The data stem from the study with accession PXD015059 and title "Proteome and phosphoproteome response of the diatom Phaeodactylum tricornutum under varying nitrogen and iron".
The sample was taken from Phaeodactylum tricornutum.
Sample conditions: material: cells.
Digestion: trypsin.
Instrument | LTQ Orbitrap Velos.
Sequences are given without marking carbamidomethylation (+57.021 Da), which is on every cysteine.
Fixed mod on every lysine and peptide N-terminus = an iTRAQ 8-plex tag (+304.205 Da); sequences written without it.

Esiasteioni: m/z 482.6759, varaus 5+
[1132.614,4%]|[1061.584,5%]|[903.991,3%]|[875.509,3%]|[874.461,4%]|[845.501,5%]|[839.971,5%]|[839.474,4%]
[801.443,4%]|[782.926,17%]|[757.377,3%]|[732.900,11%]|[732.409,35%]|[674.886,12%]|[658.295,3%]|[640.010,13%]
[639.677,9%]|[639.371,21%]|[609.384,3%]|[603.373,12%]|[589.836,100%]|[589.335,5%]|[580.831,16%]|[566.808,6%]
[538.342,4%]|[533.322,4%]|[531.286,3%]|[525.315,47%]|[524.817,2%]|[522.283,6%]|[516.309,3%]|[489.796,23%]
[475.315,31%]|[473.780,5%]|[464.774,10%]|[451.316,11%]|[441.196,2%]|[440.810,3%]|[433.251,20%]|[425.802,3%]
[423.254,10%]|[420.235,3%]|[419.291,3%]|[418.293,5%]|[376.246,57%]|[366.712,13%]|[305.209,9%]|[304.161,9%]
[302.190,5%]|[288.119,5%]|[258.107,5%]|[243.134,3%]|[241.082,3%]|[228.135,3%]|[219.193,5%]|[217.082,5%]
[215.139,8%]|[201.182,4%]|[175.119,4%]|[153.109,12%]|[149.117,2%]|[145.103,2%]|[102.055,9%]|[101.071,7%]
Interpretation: AVQELTDAVEALKEER
Estimated probability: 99%
Error: +2.4 ppm
Matched intensity: 74%
Backbone bonds with an ion: 13 of 15
Taxon: Phaeodactylum tricornutum
Observed mass: 2408.343 Da
Order not fixed by the main ion series: T6-D7, K13-E14
Peak labels:
mz,ion
175.119,y1
304.161,y2
433.251,y4^2+
489.796,y5^2+
525.315,y6^2+
589.836,y7^2+
639.371,y8^2+
674.886,y9^2+
782.926,y11^2+
522.283,y11^3+
839.474,y12^2+
903.991,y13^2+
376.246,b1
475.315,b2
603.373,b3
732.409,b4
845.501,b5
1061.584,b7
1132.614,b8
516.309,y6-H2O^2+
580.831,y7-H2O^2+
215.139,int LT
217.082,int TD
228.135,int VQ
243.134,int EL
258.107,int QE
288.119,int TDA
101.071,Imm-Q
102.055,Imm-E
305.209,intact tag
839.971,y12^2+ M+1